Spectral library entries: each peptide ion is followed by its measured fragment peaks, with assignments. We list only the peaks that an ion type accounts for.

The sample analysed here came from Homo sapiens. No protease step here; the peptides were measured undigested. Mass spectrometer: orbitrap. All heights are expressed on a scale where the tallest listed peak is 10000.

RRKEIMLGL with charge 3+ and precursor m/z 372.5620
[132.102,5602] y1
[189.123,2793] y2
[221.156,707] b3++
[313.210,478] b2
[333.706,766] b5-NH3++
[342.219,1431] b5++
[399.226,473] b6-NH3++
[553.320,552] b4-NH3
[570.347,4147] b4
[655.436,3304] a5
[683.433,512] b5
[786.476,3577] a6
[814.472,8771] b6
[899.560,10000] a7
[927.555,1810] b7
[956.581,4321] a8
[984.576,7332] b8
Match confidence: secure, 99%

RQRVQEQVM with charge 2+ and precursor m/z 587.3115
[112.087,101] imm R-NH3
[150.058,525] y1
[249.127,294] y2
[334.701,116] b5++
[424.243,186] b3-NH3
[512.786,123] b8++
[523.310,656] b4-NH3
[540.337,122] b4
[651.368,1127] b5-NH3
[769.442,1090] a6
[780.411,1820] b6-NH3
[797.438,1774] b6
[897.501,1057] a7
[908.469,2063] b7-NH3
[925.494,1193] b7
[1007.537,147] b8-NH3
[1017.511,238] y8
[1173.615,10000] prec
Match confidence: secure, 99%

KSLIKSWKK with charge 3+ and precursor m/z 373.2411
[129.102,10000] y1-H2O
[130.086,1723] y1-NH3
[147.113,1631] y1
[159.092,374] imm W
[199.108,352] b2-NH3
[257.197,396] y2-H2O
[275.208,607] y2
[312.192,585] b3-NH3
[386.743,464] y6-NH3++
[413.749,443] b7-NH3++
[422.262,2364] b7++
[443.284,878] y7-NH3++
[461.287,500] y3
[495.312,319] y8++
[530.309,768] y4-H2O
[548.320,1746] y4
[676.415,1265] y5
[789.499,802] y6
Match confidence: secure, 99%